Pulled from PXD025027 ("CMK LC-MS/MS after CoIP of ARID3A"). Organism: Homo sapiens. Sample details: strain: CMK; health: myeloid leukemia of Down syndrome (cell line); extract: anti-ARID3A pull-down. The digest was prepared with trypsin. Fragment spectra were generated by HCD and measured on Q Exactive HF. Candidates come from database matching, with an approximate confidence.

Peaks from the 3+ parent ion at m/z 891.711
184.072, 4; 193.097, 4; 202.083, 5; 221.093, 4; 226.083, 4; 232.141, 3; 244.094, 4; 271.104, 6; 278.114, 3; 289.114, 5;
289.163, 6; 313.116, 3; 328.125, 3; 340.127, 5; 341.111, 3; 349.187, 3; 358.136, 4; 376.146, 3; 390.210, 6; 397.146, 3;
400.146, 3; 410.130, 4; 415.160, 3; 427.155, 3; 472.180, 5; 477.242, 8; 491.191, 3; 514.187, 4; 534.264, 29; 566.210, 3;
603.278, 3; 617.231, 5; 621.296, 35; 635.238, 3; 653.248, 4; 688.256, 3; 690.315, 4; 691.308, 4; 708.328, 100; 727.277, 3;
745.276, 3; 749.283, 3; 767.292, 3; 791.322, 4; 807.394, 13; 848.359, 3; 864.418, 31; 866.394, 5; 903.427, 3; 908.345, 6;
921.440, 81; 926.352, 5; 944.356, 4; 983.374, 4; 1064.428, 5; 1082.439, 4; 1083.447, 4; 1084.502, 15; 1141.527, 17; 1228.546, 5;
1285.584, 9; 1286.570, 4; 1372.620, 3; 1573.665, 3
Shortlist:
* GGSSSSSSSGYGVSGGSGSGYGGVSSGSTGGR, probability 0.99
Modifications: none
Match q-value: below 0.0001
Marked peaks: 184.072 b3-H2O+, 193.097 internal GY-CO, 202.083 b3+, 221.093 internal GY, 232.141 y2+, 271.104 b4-H2O+, 278.114 internal GYG, 289.114 b4+, 289.163 y3+, 358.136 b5-H2O+, 376.146 b5+, 390.210 y4+, 477.242 y5+, 534.264 y6+, 621.296 y7+, 690.315 y8-H2O+, 691.308 y8-NH3+, 708.328 y8+, 807.394 y9+, 864.418 y10+, 903.427 y11-H2O+, 921.440 y11+, 926.352 b11-H2O+, 944.356 b11+, 983.374 b12-H2O+, 1082.439 b13-H2O+, 1083.447 b13-H2O+ 13C, 1084.502 y12+, 1141.527 y13+, 1228.546 y14+, 1285.584 y15+, 1372.620 y16+